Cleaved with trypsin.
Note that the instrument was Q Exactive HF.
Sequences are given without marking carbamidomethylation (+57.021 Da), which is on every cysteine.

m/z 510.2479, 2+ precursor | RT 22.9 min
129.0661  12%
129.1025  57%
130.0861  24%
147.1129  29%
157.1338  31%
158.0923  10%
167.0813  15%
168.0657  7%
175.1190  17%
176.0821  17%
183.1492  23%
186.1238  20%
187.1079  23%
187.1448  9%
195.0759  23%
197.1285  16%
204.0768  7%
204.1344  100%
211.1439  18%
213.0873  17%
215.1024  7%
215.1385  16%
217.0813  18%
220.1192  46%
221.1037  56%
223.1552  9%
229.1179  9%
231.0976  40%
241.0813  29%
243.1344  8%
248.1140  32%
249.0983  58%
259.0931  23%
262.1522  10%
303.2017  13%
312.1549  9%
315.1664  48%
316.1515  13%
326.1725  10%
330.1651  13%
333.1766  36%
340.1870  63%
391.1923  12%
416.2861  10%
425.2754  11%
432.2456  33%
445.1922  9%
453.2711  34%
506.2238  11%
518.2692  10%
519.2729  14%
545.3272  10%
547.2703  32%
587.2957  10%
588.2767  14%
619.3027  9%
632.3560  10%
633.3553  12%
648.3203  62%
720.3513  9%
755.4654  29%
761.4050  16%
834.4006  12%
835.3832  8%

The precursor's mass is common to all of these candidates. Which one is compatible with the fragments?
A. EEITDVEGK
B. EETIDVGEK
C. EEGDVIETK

The peptide is EEITDVEGK (A).

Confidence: very strong
Identified fragments: 129.1025 = y1-H2O | 130.0861 = y1-NH3 | 147.1129 = y1 | 186.1238 = y2-H2O | 187.1079 = y2-NH3 | 204.1344 = y2 | 231.0976 = a2 | 241.0813 = b2-H2O | 259.0931 = b2 | 312.1549 = int ITD-H2O | 315.1664 = y3-H2O | 316.1515 = y3-NH3 | 330.1651 = int ITD | 333.1766 = y3 | 432.2456 = y4 | 445.1922 = int TDVE | 547.2703 = y5 | 648.3203 = y6 | 761.4050 = y7
Further peaks fit a co-eluting peptide: QHPIEIVGK (2+, m/z 510.80): 303.2017 = y3 | 416.2861 = y4 | 545.3272 = y5 | 755.4654 = y7